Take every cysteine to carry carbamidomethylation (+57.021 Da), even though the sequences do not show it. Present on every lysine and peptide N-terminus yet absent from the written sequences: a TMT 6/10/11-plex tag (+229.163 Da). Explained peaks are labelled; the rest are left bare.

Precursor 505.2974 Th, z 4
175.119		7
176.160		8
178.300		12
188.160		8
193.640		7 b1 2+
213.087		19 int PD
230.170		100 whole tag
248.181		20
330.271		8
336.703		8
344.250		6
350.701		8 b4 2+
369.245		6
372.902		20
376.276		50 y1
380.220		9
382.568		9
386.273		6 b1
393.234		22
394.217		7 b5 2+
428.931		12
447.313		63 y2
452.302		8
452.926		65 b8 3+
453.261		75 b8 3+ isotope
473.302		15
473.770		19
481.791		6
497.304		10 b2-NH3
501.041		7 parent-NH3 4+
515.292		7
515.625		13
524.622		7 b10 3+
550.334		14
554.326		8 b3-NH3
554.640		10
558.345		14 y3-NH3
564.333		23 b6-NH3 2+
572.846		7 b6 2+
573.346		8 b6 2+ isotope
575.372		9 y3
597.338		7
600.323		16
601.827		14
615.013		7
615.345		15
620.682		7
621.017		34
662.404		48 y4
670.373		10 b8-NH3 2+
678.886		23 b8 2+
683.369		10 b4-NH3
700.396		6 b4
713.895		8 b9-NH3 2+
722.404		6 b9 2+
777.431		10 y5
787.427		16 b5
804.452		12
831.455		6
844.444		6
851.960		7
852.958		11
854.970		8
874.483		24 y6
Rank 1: RQGESKPDSQAK
ID confidence: 99%
PTMs: only the fixed ones; Monoisotopic mass: 2017.1525 Da; Mass error: +4.0 ppm; Share of listed intensity explained: 62%; Cleavages seen: 9 of 11; Measured neutral mass: 2017.160 Da; Order not shown by the fragments: Q2-E4

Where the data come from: Species of origin: Mus musculus. Triton X-100 insoluble spinal cord fraction, EasyPep trypsin/Lys-C digestion, TMT labelling, pooled, high-pH reversed-phase fractionation into 8 fractions, 135 min nanoLC gradient, Orbitrap Fusion Lumos, MS2 at 50k resolution. Sample conditions: material: spinal cord, Triton X-100 insoluble fraction; extract: 0.5% Triton X-100 insoluble fraction. Peptides were produced with trypsin as the protease. The data come from Orbitrap Fusion Lumos.